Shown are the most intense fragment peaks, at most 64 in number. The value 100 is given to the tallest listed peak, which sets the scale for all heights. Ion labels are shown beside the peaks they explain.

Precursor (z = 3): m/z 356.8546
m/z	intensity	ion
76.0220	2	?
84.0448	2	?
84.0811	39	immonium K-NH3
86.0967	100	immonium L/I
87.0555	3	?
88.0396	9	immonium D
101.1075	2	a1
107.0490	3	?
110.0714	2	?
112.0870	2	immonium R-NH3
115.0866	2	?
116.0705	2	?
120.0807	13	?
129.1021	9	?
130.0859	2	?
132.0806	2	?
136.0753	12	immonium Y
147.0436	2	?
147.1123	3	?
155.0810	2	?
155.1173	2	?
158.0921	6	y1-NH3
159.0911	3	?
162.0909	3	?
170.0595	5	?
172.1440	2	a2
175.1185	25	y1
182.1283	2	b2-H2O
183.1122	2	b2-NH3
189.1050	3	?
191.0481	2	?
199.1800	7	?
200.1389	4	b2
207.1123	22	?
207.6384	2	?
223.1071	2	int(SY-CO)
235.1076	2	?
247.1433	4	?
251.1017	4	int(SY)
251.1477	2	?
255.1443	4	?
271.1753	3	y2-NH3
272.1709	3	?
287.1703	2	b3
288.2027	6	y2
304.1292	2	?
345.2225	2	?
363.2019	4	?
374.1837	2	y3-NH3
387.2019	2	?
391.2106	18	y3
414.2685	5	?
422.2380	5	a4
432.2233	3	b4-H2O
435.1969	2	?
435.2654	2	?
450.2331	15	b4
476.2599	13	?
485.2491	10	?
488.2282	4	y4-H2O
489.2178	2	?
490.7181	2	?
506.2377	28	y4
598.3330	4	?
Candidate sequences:
* KASYLDCIR (prob. 0.99)
Modified residues: none; Molecular formula: C46H77N13O14S; Explained intensity: 65%; Backbone bonds with an ion: 7 of 8; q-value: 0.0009; From protein: Serotransferrin (TF, P02787); Protein positions: 61-69; Residues whose order the peaks leave open: K1-A2

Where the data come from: The sample originates from Homo sapiens. The sample: material: brain tissue, Brodmann area 39; extract: sarkosyl-insoluble fraction; clinical group: progressive supranuclear palsy. The digestion used trypsin. Mass spectrometer Q Exactive HF, fragmentation HCD.